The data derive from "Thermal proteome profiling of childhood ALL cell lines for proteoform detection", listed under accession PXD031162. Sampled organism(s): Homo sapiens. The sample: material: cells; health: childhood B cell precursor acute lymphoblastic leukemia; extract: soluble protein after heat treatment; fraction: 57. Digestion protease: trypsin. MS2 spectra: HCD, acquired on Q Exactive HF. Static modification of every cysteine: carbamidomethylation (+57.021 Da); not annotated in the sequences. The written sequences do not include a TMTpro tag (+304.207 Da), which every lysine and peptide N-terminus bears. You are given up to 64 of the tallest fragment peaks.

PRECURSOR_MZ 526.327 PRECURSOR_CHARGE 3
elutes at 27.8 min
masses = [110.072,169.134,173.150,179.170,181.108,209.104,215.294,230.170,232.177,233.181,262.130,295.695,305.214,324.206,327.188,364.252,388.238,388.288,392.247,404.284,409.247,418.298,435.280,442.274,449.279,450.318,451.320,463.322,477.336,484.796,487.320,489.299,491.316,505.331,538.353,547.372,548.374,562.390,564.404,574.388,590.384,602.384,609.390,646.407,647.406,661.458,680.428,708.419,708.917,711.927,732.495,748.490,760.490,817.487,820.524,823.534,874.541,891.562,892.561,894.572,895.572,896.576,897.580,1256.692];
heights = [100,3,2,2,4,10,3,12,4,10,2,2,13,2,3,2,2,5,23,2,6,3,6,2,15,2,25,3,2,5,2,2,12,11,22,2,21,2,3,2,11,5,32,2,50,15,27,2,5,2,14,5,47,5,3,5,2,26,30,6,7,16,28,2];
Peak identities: 110.072 Imm-H, 181.108 internal HA-CO, 209.104 internal HA, 305.214 intact tag, 364.252 a1, 392.247 b1, 409.247 y5^2, 449.279 b6^2, 451.320 y1, 463.322 a2, 484.796 b7^2, 491.316 b2, 538.353 y2, 562.390 a3, 590.384 b3, 609.390 y3, 647.406 b4, 680.428 y4, 732.495 a5, 760.490 b5, 817.487 y5
Sequence: SVVGLHAASK (confident, 99%)
Modified residues: only the fixed ones; Molecular formula: C58[13C]14H123N15[15N]4O19; Theoretical neutral mass: 1575.9594 Da; Explained intensity: 61%; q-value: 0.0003; Neutral mass: 1575.959 Da